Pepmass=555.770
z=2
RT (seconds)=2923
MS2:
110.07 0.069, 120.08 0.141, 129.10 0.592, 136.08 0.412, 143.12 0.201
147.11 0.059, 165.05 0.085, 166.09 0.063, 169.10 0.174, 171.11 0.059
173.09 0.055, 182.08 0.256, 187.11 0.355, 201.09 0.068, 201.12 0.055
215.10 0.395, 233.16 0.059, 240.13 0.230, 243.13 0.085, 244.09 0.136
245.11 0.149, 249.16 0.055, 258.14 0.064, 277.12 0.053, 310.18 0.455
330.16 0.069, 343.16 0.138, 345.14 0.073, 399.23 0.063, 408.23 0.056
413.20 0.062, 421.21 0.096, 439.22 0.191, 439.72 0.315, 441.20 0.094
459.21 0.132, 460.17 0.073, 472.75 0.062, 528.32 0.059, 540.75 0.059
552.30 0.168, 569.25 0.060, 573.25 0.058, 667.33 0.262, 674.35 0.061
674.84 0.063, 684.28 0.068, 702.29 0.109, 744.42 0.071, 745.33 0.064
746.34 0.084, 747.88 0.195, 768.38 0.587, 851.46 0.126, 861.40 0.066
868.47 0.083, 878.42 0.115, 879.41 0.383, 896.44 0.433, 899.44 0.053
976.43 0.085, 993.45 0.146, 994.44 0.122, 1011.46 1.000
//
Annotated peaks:
* 136.08 = immonium Y
* 182.08 = y1
* 187.11 = a2
* 215.10 = b2
* 240.13 = int(EK-18)
* 243.13 = int(LE)
* 244.09 = int(DQ)
* 258.14 = int(EK)
* 310.18 = y2
* 330.16 = int(TDL)
* 343.16 = b3
* 345.14 = int(DQT)
* 421.21 = y3-18
* 439.22 = y3
* 439.72 = y7-18^2+
* 459.21 = int(TDLE)
* 460.17 = int(DQTD)
* 552.30 = y4
* 667.33 = y5
* 768.38 = y6
* 878.42 = y7-18
* 879.41 = y7-17
* 896.44 = y7
* 993.45 = y8-18
* 994.44 = y8-17
* 1011.46 = y8
Call: VDQTDLEKY (99%)
Mods: none; Molecular formula: C48H75N11O19; Calculated mass: 1109.5241 Da; Intensity explained: 65%; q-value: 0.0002; Protein's organism: Homo sapiens; Measured neutral mass: 1109.525 Da; Residues whose order the peaks leave open: none

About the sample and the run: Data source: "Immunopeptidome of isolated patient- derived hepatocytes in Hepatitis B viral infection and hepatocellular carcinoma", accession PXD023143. Sample origin: Homo sapiens. Conditions of this sample: extract: HLA-I bound peptides (immunoprecipitation). Digestion: none; peptides measured without protease treatment. The peptide ions were fragmented by HCD; the mass spectrometer was Orbitrap Fusion Lumos.